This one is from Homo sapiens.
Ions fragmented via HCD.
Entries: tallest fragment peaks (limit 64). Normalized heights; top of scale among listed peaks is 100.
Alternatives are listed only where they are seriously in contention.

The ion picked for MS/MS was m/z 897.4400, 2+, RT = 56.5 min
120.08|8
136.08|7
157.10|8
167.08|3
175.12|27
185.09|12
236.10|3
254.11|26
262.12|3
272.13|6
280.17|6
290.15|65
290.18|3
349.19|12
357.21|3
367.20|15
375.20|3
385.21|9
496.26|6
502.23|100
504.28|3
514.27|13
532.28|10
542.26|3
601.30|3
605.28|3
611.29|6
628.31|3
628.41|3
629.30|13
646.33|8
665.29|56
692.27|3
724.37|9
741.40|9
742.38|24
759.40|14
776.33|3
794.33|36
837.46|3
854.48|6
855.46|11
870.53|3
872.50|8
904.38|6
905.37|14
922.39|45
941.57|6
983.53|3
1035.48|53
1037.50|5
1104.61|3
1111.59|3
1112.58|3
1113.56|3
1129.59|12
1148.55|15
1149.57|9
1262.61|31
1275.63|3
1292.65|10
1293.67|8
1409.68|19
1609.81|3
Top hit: SPSLFNLLQEYPDDR, 99%
Mods: none
Chemical formula: C80H120N20O27
Calculated monoisotopic mass: 1792.8632 Da
Mass error: +1.3 ppm
Intensity explained: 88%
Bond coverage: 12 of 14
Organism: Homo sapiens
Order taken from the database: S1-P2, P12-D13
Assignments: 502.23 [y4], 290.15 [y2], 665.29 [y5], 1035.48 [y8], 922.39 [y7], 794.33 [y6], 1262.61 [y10], 175.12 [y1], 254.11 [b3-H2O], 742.38 [b7-NH3], 1409.68 [y11], 367.20 [b4-H2O], 1148.55 [y9], 759.40 [b7], 905.37 [y7-NH3], 629.30 [b6-NH3], 514.27 [b5-H2O], 185.09 [b2], 1129.59 [b10], 855.46 [b8-NH3], 1292.65 [b11], 532.28 [b5], 385.21 [b4], 741.40 [b7-H2O], 120.08 [immonium F], 872.50 [b8], 646.33 [b6], 157.10 [a2], 136.08 [immonium Y], 854.48 [b8-H2O], 272.13 [b3], 904.38 [y7-H2O], 628.31 [b6-H2O], 375.20 [int(LFN)], 167.08 [b2-H2O], 262.12 [int(FN)], 504.28 [a5], 1275.63 [b11-NH3], 776.33 [y6-H2O], 983.53 [b9-NH3], 1112.58 [b10-NH3], 1111.59 [b10-H2O], 1609.81 [y13], 357.21 [a4]